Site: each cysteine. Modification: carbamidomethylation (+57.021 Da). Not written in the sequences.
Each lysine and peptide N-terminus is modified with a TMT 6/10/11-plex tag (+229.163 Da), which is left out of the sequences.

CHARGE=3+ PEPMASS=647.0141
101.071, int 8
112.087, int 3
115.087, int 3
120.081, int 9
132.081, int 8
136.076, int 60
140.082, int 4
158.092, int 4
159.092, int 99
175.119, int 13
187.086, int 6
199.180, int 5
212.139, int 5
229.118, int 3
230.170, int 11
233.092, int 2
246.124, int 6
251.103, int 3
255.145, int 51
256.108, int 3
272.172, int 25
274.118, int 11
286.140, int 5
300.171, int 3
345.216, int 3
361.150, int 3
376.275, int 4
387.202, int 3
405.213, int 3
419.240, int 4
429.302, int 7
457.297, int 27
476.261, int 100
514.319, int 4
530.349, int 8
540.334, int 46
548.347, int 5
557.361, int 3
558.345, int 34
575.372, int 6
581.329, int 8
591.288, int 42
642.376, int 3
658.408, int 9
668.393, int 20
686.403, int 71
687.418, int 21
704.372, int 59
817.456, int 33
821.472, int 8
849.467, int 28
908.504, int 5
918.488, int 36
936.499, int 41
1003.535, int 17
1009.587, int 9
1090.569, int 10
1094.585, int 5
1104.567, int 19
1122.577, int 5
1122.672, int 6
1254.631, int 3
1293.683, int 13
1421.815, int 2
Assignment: NLTQYSWLLDGFPR
Probability correct: 0.99
Mods: only the fixed ones
Elemental formula: C88[13C]4H136N21[15N]O24
Precursor mass error: +0.1 ppm
Intensity explained: 88%
Bonds covered: 12 of 13
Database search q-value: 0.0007
From protein: GTP:AMP phosphotransferase AK3, mitochondrial (AK3, Q9UIJ7)
Annotated peaks:
| m/z | ion |
|---|---|
| 101.071 | immonium Q |
| 112.087 | immonium R-NH3 |
| 120.081 | immonium F |
| 136.076 | immonium Y |
| 158.092 | y1-NH3 |
| 159.092 | immonium W |
| 175.119 | y1 |
| 229.118 | int. LD |
| 230.170 | whole tag |
| 233.092 | int. YS-H2O |
| 246.124 | int. SW-CO |
| 251.103 | int. YS |
| 255.145 | y2-NH3 |
| 256.108 | int. SW-H2O |
| 272.172 | y2 |
| 274.118 | int. SW |
| 286.140 | int. LDG |
| 300.171 | int. WL |
| 387.202 | int. SWL |
| 419.240 | y3 |
| 429.302 | a2 |
| 457.297 | b2 |
| 476.261 | y4 |
| 530.349 | a3 |
| 540.334 | b3-H2O |
| 558.345 | b3 |
| 591.288 | y5 |
| 658.408 | a4 |
| 668.393 | b4-H2O |
| 686.403 | b4 |
| 704.372 | y6 |
| 817.456 | y7 |
| 821.472 | a5 |
| 849.467 | b5 |
| 908.504 | a6 |
| 918.488 | b6-H2O |
| 936.499 | b6 |
| 1003.535 | y8 |
| 1090.569 | y9 |
| 1094.585 | a7 |
| 1104.567 | b7-H2O |
| 1122.577 | b7 |

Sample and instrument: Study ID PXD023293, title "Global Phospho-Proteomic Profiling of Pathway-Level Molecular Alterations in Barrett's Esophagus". Source organism: Homo sapiens. The peptides come from proteins digested with trypsin. Instrument: Q Exactive HF-X. Multiply charged fragments may be listed at their singly charged m/z, since the data were charge-deconvoluted.